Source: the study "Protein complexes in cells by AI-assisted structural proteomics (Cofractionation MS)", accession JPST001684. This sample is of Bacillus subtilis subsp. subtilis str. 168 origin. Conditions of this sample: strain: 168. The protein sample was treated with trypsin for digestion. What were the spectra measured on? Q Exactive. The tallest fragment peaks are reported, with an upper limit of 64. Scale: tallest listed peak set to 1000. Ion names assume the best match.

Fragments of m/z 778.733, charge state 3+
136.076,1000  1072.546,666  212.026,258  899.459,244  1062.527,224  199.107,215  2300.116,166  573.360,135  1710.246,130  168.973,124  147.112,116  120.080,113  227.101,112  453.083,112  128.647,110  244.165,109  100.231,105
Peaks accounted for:
136.08,imm(Y)
147.11,y1
199.11,int. TP
227.10,b2-NH3
573.36,y5
899.46,b10
1062.53,b11
1072.55,y10
Proposed sequence: DKGGNTAIAAYVTPESADIEALK
Chance of being right: 60%